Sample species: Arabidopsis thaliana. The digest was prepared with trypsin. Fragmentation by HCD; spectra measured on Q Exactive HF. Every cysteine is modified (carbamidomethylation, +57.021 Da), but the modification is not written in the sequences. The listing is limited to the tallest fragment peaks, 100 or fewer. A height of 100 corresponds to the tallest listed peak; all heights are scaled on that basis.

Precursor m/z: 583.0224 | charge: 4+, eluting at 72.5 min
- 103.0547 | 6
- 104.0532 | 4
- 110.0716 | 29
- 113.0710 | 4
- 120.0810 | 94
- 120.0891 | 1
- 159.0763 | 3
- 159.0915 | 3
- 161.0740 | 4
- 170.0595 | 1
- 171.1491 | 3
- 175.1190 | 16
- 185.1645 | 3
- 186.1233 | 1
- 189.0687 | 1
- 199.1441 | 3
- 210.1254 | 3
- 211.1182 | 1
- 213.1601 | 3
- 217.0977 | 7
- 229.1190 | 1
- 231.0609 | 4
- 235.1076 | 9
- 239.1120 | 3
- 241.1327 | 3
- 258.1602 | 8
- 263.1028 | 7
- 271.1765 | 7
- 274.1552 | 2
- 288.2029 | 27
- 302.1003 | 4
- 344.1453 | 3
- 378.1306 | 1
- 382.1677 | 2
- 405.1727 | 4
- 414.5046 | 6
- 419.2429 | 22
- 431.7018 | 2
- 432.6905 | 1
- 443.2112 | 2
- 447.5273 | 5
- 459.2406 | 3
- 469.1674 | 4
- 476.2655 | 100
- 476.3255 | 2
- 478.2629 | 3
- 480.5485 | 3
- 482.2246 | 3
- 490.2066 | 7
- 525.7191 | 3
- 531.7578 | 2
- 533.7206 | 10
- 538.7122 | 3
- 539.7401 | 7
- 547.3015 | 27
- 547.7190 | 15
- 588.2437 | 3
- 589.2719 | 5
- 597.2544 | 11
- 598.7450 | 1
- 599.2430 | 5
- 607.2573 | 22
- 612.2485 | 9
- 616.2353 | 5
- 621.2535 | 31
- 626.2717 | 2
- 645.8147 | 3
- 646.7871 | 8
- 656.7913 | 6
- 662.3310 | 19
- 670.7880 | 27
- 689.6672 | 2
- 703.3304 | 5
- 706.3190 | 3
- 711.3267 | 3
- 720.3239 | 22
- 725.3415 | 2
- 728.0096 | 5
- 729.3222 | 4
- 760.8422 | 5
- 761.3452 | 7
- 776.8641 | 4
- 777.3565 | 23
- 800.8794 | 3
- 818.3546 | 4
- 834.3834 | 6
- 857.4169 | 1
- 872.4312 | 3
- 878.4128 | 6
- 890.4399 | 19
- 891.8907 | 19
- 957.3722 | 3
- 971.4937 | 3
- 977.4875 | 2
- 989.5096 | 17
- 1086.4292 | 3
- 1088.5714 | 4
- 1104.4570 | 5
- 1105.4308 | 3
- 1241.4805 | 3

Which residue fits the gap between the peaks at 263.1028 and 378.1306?
Subtraction gives 115.0278, which matches the residue mass of aspartate (D) (115.0269).

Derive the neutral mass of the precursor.
First m/z − 1.00728, then × 4: 2328.060 Da.

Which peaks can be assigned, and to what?
m/z 104.0532: imm. M
m/z 110.0716: imm. H
m/z 120.0810: imm. F
m/z 161.0740: internal-GM-CO
m/z 171.1491: internal-VV-CO
m/z 175.1190: y1+
m/z 185.1645: internal-VI-CO
m/z 189.0687: internal-GM
m/z 199.1441: internal-VV
m/z 210.1254: y3++
m/z 211.1182: internal-TH-CO
m/z 213.1601: internal-VI
m/z 229.1190: internal-ID
m/z 231.0609: internal-DD
m/z 235.1076: a2+
m/z 239.1120: internal-TH
m/z 263.1028: b2+
m/z 271.1765: y2-NH3+
m/z 274.1552: y5++
m/z 288.2029: y2+
m/z 302.1003: internal-DDA
m/z 344.1453: internal-IDD
m/z 378.1306: b3+
m/z 414.5046: b10+++
m/z 419.2429: y3+
m/z 443.2112: internal-VIDD
m/z 447.5273: b11+++
m/z 459.2406: y4-NH3+
m/z 469.1674: internal-DDTH
m/z 476.2655: y4+
m/z 480.5485: b12+++
m/z 547.3015: y5+
m/z 588.2437: a5+
m/z 612.2485: b10-H2O++
m/z 616.2353: b5+
m/z 621.2535: b10++
m/z 662.3310: y6+
m/z 670.7880: b11++
m/z 689.6672: y18+++
m/z 720.3239: b12++
m/z 728.0096: y19+++
m/z 729.3222: b6+
m/z 776.8641: b13++
m/z 777.3565: y7+
m/z 800.8794: y14++
m/z 834.3834: b14++
m/z 857.4169: y15++
m/z 872.4312: y8-H2O+
m/z 890.4399: y8+
m/z 891.8907: b15++
m/z 971.4937: y9-H2O+
m/z 989.5096: y9+
m/z 1086.4292: b9-H2O+
m/z 1088.5714: y10+

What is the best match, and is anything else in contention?
FDDTHLCNTHVVIDDAGMIR
Estimated probability: 0.99

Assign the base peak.
m/z 476.2655 is labelled y4+, which refers to the last 4 residues (GMIR), charge 1+.

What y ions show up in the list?
y1, y2, y3, y4, y5, y6, y7, y8, y9, y10, y14, y15, y18 and y19.

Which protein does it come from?
Deaminated glutathione amidase, chloroplastic/cytosolic (NLP2, Q94JV5), residues 123 to 142; the same sequence is also encoded elsewhere (other genes: 4).